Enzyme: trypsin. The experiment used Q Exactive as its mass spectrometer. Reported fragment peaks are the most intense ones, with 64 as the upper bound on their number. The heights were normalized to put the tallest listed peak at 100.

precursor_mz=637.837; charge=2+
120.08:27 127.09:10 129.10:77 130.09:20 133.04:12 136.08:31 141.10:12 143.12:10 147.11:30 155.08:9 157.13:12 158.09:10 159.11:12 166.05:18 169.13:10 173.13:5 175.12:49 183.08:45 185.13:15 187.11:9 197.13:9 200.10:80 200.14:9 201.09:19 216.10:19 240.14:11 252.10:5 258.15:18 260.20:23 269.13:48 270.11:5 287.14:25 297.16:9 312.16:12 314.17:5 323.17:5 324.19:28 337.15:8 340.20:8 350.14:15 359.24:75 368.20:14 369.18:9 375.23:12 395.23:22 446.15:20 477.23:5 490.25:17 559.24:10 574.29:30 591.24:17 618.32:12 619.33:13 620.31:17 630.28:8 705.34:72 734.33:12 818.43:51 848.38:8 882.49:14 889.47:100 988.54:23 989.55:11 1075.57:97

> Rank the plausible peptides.
AQSVALSQDDLK, 99%

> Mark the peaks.
129.10 → y1-H2O
130.09 → y1-NH3
147.11 → y1
157.13 → int AL-CO
159.11 → int SV-CO
183.08 → b2-NH3
185.13 → int AL
187.11 → int SV
200.10 → b2
216.10 → int QS
240.14 → int SVA-H2O
258.15 → int SVA
260.20 → y2
269.13 → b3-H2O
270.11 → b3-NH3
287.14 → b3
368.20 → b4-H2O
369.18 → b4-NH3
375.23 → y3
446.15 → int SQDD
490.25 → y4
618.32 → y5
705.34 → y6
818.43 → y7
889.47 → y8
988.54 → y9
1075.57 → y10

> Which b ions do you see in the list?
b2 and b3.

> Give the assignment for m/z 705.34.
m/z 705.34 is y6: the last 6 residues (SQDDLK), charge 1+.